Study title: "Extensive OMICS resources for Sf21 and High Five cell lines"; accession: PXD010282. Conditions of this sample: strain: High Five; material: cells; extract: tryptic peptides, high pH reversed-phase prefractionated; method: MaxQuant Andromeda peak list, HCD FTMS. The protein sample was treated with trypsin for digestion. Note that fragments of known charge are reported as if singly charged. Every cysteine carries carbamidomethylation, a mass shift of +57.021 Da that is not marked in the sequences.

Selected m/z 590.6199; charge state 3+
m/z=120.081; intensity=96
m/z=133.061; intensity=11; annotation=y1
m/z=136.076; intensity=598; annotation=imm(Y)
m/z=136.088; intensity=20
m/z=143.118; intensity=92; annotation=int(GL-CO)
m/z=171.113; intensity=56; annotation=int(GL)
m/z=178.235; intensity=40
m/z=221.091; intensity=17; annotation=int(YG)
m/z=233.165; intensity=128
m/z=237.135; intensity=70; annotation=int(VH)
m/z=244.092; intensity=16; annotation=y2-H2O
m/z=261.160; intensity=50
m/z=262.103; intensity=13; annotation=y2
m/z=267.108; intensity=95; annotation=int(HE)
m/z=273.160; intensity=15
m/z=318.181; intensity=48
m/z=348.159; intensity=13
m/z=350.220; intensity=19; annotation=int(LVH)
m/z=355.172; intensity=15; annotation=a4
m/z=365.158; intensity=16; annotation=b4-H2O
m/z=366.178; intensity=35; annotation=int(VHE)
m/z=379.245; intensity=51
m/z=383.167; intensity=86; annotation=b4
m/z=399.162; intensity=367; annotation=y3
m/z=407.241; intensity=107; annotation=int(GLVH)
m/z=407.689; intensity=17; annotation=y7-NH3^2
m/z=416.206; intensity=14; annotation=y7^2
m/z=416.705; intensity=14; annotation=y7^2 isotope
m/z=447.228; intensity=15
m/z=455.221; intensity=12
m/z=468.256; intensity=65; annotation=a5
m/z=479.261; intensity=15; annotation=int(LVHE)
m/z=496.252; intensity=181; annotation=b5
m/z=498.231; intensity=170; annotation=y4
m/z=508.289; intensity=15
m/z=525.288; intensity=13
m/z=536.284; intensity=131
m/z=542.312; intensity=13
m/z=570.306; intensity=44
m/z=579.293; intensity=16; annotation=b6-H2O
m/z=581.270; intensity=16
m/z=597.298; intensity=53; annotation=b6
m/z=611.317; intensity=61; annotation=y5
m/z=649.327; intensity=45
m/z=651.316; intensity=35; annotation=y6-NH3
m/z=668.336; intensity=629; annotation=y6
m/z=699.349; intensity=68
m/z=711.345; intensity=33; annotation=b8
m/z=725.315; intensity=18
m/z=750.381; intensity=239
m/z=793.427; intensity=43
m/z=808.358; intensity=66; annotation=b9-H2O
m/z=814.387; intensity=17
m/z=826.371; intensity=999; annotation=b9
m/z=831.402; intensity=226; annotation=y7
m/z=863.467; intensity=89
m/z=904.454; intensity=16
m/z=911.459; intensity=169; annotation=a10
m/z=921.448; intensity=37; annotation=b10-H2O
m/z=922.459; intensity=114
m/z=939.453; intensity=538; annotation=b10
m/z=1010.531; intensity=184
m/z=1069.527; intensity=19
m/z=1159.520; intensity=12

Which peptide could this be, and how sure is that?
TGSHITGGDLYGLVHEN
Confidence: very high, 99%

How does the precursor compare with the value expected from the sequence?
Since the calculated m/z is 590.6200, the error works out to -0.1 ppm.

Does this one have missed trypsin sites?
Zero.